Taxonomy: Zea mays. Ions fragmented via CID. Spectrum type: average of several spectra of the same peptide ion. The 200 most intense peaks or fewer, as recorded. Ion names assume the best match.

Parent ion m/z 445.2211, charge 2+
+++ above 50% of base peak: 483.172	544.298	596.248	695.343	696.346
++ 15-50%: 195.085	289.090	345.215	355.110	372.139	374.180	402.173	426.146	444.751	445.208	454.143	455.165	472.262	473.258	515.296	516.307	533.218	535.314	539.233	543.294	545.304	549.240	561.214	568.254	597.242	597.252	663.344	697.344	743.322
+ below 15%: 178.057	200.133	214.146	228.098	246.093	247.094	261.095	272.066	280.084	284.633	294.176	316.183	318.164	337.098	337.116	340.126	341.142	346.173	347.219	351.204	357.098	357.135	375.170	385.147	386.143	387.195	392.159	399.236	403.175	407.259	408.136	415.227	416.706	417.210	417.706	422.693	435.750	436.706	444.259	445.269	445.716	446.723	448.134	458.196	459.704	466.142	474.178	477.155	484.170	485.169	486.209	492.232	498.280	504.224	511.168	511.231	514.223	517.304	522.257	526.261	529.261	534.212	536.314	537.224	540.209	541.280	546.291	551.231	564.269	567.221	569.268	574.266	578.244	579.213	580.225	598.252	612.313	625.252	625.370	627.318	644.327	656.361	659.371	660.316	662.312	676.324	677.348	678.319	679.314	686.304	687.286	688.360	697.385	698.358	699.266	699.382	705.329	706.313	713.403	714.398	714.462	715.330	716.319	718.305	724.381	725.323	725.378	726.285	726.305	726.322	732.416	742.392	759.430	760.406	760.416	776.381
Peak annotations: y2 +FK at 294.176, y3 +L at 407.259, y4 +Q at 535.314, y5 +C[+57.0215] at 695.343, y6^2 +H at 416.706, b2 +GH at 195.085, b3 +C[+57.0215] at 355.110, b4 +Q at 483.172, b5 +L at 596.248, b6 +F at 743.322, y4-H2O at 517.304, y5-NH3 at 678.319, b3-H2O at 337.098, b4-NH3 at 466.142, b5-H2O at 578.244, b5-NH3 at 579.213, b6-H2O at 725.323, b6-NH3 at 726.305, a5 at 568.254, a6 at 715.330, parent-NH3^2 at 436.706, parent^2 at 445.208, internal C[+57.0215]QL at 402.173, internal HC[+57.0215]Q at 426.146, internal HC[+57.0215]QL at 539.233, internal C[+57.0215]QLF at 549.240, internal C[+57.0215]QL 13C at 403.175, y6^2 13C at 417.210, parent^2 13C at 445.716, b4 13C at 484.170, y4 13C at 536.314, b5-NH3 13C at 580.225, b5 13C at 597.242, b5 13C at 597.252, b5 13C2 at 598.252, y5-NH3 13C at 679.314, y5 13C at 696.346, y5 13C2 at 697.344, y5 13C3 at 698.358
Candidate: GHC[+57.0215]QLFK
Confidence: 0.99
Modifications: carbamidomethylation on C3 | Stretches of unproven order: none